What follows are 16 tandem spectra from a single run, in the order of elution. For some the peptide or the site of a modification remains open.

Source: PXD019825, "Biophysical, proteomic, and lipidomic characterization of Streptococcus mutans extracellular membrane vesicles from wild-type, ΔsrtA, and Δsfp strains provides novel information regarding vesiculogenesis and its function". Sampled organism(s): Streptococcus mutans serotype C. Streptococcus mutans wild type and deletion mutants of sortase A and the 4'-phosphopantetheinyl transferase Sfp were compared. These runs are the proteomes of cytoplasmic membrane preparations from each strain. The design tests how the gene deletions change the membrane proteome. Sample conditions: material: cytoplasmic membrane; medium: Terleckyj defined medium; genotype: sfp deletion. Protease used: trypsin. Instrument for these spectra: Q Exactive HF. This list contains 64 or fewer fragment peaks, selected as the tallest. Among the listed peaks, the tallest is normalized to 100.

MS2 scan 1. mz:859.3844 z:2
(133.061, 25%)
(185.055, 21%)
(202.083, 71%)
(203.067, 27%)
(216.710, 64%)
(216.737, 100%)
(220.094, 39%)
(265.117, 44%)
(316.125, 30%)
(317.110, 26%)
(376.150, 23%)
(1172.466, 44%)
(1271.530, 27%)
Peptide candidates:
#1 EYTFDKDSGEVINSN	probable, 90%
Modified residues: none | Chemical formula: C73H108N18O30 | Bond coverage: 4 of 14
Ion assignments:
y1: 133.06
y2: 220.09
b10: 1172.47
b11: 1271.53
y2-H2O: 202.08
y2-NH3: 203.07
y3-H2O: 316.13
y3-NH3: 317.11
b3-H2O: 376.15
a2: 265.12

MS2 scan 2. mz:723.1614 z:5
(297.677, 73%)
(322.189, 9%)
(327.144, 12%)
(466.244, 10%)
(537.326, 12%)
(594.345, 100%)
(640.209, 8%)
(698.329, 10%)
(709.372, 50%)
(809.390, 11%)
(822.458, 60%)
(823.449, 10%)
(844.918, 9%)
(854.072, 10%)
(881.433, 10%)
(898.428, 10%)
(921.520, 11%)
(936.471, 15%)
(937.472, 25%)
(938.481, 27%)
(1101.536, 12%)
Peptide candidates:
#1 ALHDNFSIKEGLM(ox)TTIHAYTGDQMVLDGPHRK	likely, 65%
#2 ALHDNFSIKEGLMTTIHAYTGDQM(ox)VLDGPHRK	unlikely, 20%
The site of the modification is ambiguous.
Organism: Streptococcus mutans
Ion assignments for the first candidate:
y4: 537.33
y5: 594.35
y5++: 297.68
y6: 709.37
y7: 822.46
y8: 921.52
b3: 322.19
b6: 698.33
b8: 898.43
b23+++: 854.07

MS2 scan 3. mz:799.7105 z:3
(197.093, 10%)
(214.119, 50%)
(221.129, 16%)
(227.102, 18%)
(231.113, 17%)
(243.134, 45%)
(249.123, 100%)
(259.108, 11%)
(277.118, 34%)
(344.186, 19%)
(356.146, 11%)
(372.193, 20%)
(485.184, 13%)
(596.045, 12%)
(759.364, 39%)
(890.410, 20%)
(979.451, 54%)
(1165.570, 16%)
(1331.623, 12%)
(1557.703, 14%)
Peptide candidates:
#1 EFLETPEEEKSVPKVDFGDMA	possible, 60%
Ion assignments:
y9: 979.45
y11: 1165.57
b2: 277.12
b2-H2O: 259.11
b3-H2O: 372.19
a2: 249.12
int. PE: 227.10
int. LE: 243.13
int. PEE: 356.15
int. PEEE: 485.18

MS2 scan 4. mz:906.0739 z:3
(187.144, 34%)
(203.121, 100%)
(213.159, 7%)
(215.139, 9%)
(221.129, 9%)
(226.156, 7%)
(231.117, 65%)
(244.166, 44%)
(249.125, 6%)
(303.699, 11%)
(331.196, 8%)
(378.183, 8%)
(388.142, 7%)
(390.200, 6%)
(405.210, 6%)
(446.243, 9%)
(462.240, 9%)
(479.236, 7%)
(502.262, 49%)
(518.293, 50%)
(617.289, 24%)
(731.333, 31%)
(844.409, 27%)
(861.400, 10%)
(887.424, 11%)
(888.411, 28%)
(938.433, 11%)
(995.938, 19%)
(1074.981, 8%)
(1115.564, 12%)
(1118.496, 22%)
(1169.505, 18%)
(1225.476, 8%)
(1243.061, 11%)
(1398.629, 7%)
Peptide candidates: no peptide assigned

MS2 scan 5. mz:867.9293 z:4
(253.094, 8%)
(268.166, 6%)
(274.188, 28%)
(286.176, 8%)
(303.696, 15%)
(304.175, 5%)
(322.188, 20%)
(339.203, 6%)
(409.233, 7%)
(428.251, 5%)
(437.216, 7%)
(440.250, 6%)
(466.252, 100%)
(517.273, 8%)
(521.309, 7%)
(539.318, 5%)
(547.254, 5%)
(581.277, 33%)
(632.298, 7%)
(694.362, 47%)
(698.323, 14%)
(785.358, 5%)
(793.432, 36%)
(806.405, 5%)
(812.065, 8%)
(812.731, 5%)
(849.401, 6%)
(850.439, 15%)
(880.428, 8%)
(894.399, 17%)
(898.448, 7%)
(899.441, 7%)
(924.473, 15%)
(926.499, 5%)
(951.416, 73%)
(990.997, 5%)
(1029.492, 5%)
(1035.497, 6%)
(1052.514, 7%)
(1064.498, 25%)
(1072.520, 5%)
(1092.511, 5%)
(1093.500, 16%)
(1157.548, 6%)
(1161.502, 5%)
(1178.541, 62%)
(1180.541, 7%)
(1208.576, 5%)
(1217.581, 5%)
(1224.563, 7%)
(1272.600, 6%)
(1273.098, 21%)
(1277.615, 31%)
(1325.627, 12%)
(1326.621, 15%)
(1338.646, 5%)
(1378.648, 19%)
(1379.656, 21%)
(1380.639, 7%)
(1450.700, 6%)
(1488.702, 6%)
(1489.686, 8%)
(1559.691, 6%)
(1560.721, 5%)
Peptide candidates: no confident match

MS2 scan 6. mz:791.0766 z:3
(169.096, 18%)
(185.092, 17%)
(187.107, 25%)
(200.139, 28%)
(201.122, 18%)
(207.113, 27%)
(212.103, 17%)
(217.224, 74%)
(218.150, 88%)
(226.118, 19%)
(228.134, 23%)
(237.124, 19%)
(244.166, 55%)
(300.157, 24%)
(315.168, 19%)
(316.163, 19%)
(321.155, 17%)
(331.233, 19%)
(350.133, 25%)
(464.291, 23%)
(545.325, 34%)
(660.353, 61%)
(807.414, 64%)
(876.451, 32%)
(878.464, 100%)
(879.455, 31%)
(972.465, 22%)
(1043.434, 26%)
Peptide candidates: unknown

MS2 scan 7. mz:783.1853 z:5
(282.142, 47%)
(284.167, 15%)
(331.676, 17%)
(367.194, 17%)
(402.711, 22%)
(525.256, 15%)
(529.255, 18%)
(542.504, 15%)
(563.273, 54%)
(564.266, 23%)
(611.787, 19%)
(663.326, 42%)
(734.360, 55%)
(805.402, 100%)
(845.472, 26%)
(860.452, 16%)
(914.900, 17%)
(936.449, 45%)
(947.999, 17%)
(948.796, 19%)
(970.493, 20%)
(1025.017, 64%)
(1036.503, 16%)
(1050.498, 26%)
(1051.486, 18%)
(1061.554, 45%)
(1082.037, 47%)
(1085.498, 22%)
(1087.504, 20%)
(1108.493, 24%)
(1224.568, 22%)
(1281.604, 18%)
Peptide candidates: unassigned

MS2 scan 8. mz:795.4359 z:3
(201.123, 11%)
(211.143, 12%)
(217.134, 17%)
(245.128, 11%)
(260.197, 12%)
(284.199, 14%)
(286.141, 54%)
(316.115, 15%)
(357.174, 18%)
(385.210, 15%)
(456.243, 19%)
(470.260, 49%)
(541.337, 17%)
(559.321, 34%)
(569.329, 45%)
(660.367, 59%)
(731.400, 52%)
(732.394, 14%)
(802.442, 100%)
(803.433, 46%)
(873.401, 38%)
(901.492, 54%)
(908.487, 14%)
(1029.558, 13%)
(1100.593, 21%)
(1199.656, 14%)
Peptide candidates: unassigned

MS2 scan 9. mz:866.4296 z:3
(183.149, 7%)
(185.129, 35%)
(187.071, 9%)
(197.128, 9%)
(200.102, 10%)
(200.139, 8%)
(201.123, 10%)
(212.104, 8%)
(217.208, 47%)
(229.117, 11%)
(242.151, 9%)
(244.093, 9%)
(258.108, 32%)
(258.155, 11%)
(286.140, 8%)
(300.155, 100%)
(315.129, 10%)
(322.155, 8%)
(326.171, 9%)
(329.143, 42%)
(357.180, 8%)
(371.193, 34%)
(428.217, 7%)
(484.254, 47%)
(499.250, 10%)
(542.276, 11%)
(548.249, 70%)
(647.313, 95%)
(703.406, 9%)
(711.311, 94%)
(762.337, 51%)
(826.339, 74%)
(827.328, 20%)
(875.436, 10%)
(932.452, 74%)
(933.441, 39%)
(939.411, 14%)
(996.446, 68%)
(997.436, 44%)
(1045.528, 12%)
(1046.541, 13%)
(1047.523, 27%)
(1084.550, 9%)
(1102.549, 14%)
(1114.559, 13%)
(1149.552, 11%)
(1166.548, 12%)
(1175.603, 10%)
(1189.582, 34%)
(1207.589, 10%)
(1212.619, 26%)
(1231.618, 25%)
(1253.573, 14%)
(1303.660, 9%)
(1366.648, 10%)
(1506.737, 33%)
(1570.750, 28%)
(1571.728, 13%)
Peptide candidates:
#1 AIDAAGLDTAKGFLSGLGIDYPEM(ox)R	probable, 90%
Modified residues: oxidation on M24 | Chemical formula: C114H181N29O38S | Bond coverage: 15 of 24 | Organism: Streptococcus mutans
Ion assignments:
y2: 322.16
y4: 548.25
y5: 711.31
y6: 826.34
y7: 939.41
y8: 996.45
y10: 1166.55
y11: 1253.57
y12: 1366.65
y14: 1570.75
b2: 185.13
b3: 300.16
b4: 371.19
b6: 499.25
b12: 1084.55
b13: 1231.62
y2-CH4SO: 258.16
y4-CH4SO: 484.25
y5-CH4SO: 647.31
y6-CH4SO: 762.34
y9-CH4SO: 1045.53
y10-CH4SO: 1102.55
y11-CH4SO: 1189.58
int. DA: 187.07
int. AAG: 200.10
int. AK: 200.14
int. LS: 201.12
int. ID: 229.12
int. AGL: 242.15
int. DAA: 258.11
int. GLD: 286.14
int. DAAG: 315.13

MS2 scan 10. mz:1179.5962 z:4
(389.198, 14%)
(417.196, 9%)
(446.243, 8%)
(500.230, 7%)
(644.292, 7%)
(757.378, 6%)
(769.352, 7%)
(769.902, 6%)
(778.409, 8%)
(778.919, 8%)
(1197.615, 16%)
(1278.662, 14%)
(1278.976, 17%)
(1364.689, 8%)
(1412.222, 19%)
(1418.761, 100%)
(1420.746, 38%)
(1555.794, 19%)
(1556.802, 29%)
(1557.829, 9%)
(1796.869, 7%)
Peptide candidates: unidentified

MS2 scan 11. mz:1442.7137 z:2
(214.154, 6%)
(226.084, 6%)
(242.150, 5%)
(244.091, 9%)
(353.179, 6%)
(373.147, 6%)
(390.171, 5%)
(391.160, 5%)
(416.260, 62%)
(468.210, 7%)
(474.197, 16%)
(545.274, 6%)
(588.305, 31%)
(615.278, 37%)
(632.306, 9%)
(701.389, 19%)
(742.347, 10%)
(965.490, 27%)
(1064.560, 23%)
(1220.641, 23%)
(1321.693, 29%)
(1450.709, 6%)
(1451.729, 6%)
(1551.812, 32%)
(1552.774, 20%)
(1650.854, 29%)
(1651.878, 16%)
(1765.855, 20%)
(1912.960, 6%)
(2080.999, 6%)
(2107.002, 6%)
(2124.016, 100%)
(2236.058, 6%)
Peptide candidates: unknown

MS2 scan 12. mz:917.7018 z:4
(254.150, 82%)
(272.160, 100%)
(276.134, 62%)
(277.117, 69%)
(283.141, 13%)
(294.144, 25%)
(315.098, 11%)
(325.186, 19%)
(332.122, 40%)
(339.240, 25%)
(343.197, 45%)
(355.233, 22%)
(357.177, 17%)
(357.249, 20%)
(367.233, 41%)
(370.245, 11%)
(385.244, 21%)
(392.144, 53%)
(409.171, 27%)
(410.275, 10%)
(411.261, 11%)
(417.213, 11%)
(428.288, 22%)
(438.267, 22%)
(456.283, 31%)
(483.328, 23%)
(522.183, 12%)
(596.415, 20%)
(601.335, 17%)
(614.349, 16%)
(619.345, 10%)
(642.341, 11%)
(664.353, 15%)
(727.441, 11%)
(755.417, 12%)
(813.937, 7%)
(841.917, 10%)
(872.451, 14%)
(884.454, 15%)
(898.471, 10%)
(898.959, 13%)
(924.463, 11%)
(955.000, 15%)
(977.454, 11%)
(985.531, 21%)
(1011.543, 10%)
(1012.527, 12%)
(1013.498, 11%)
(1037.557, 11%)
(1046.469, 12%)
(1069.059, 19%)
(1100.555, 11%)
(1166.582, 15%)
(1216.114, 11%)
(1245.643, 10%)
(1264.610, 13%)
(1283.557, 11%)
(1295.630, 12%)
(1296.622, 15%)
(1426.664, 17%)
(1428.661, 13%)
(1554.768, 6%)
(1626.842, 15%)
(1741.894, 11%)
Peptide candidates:
#1 LASLAYDDQC(cam)TPANPRQPYIEEMKQLLIDQF	possible, 60%
Ion assignments:
y2: 294.14
y3: 409.17
b3: 272.16
b4: 385.24
b5: 456.28
b6: 619.35
b9: 977.45
y2-H2O: 276.13
y2-NH3: 277.12
y3-NH3: 392.14
b3-H2O: 254.15
b4-H2O: 367.23
b5-H2O: 438.27
b6-H2O: 601.34
a4: 357.25
a5: 428.29
int. PAN: 283.14
int. ASLA: 343.20
int. QLL: 355.23
int. IDQ: 357.18
int. KQL: 370.25
int. KQLL: 483.33
int. YDDQ: 522.18
int. PANPRQ: 664.35
int. PRQPYI: 755.42

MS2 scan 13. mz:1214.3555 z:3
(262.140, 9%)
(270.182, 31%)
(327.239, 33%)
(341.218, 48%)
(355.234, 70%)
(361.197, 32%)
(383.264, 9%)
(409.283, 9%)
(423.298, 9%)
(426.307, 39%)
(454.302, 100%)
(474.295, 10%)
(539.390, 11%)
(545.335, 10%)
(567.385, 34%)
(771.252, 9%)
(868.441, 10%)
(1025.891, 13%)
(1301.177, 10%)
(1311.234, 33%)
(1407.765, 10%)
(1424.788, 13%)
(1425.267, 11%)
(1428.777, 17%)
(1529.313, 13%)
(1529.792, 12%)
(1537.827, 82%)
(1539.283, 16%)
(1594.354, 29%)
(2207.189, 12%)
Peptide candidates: no reliable match

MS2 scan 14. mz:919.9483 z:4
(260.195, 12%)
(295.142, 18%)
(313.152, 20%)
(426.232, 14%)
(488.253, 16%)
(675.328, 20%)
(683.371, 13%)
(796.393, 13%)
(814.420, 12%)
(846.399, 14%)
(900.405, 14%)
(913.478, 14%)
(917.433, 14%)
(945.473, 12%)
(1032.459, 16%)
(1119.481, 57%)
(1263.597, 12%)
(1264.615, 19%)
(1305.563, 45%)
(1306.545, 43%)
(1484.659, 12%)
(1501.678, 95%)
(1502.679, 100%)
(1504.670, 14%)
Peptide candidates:
#1 SATNFEITVSNVPNTISGIMVPVWSDQNGQDDIK	unlikely, 30%
#2 SATNFELTVSNVPNTISGIMVPVWSDQNGQDDIK	unlikely, 30%
Leucine and isoleucine cannot be told apart here.
Ion assignments for the first candidate:
y2: 260.20
y6: 675.33
y8: 917.43
y9: 1032.46
y10: 1119.48
y11: 1305.56
y13: 1501.68
b12: 1263.60
y8-NH3: 900.41
y13-NH3: 1484.66
b8-H2O: 846.40
b9-H2O: 945.47
int. PNTI: 426.23
y13 isotope: 1502.68

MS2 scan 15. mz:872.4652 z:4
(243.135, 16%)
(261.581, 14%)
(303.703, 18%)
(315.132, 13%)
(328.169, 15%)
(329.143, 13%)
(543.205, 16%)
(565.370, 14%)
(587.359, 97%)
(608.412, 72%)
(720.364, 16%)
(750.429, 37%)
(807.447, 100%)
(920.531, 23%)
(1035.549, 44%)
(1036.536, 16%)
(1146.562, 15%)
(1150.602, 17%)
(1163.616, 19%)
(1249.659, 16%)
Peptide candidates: not identified
Seems to contain ions of: AKVPVIPGSDGEVFTAQEALEIAQDIGYPVMLK (4+), giving y5 587.36, b6 608.41, y7 807.45, y8 920.53, y9 1035.55, y10 1163.62

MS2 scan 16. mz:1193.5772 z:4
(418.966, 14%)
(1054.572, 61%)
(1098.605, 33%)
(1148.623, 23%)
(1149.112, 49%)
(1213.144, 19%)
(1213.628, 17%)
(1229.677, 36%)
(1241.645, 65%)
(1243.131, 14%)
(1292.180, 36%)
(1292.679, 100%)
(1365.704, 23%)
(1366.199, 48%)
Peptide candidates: no confident match